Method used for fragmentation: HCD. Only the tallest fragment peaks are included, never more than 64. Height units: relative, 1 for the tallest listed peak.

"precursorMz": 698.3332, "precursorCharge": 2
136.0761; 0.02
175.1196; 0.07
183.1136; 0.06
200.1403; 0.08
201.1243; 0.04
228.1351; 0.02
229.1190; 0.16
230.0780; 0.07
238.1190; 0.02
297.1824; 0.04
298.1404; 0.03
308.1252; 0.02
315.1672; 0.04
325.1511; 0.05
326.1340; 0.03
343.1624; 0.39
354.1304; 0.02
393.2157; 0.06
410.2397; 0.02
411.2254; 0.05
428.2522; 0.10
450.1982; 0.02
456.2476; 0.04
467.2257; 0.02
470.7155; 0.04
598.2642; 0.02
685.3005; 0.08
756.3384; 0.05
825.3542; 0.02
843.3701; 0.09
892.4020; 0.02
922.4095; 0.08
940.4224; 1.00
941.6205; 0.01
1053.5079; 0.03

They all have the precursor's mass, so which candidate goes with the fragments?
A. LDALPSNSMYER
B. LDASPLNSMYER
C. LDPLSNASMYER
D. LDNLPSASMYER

Candidate D. b and y ion matches: 5 for A, 5 for B, 6 for C and 12 for D.

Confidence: secure, 99%
Assignments: 175.1196 = y1; 467.2257 = y3; 598.2642 = y4; 685.3005 = y5; 756.3384 = y6; 843.3701 = y7; 940.4224 = y8; 470.7155 = y8²⁺; 1053.5079 = y9; 229.1190 = b2; 343.1624 = b3; 456.2476 = b4; 450.1982 = y3-NH3; 825.3542 = y7-H2O; 922.4095 = y8-H2O; 325.1511 = b3-H2O; 326.1340 = b3-NH3; 201.1243 = a2; 315.1672 = a3; 428.2522 = a4; 200.1403 = NL-CO internal; 228.1351 = NL internal; 230.0780 = DN internal; 136.0761 = imm. Y